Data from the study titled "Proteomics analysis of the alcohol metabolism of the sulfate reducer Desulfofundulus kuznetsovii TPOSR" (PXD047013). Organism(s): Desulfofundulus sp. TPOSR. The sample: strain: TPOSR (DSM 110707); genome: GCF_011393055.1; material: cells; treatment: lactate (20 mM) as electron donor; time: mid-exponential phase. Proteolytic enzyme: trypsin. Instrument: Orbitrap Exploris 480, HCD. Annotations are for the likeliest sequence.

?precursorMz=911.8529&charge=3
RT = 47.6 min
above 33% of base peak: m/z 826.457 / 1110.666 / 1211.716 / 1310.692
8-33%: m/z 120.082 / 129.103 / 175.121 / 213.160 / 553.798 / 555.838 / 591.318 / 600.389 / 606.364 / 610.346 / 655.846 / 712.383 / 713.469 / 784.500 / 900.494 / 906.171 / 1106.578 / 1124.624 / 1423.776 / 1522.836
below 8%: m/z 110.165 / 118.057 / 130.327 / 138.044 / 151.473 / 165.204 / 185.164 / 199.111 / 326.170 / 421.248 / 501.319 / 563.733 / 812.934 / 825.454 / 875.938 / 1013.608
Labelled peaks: 1110.666 y_12, 1211.716 y_13, 1310.692 b_12, 555.838 y_12++, 655.846 b_12++, 606.364 y_13++, 120.082 imm(F), 553.798 b_10-H2O++, 1522.836 b_14, 906.171 p-NH3+++, 1106.578 b_10-H2O, 713.469 y_7, 600.389 y_6, 1423.776 b_13, 712.383 b_13++, 784.500 y_8, 175.121 y_1, 213.160 int(LV), 591.318 b_11++, 1124.624 b_10, 501.319 y_5, 1013.608 y_11, 199.111 int(TP), 326.170 int(PVE), 185.164 int(LV-CO)
Best hit: GFPIRPVEVEGELVTPTGAAIVAALAR
Confidence: probable
Error: +5.3 ppm | Share of listed intensity explained: 77% | Protein: Pyridinium-3,5-bisthiocarboxylic acid mononucleotide nickel insertion protein (larC, A0A1M6F7Y9) | Residues: 177-203 | Observed mass: 2732.537 Da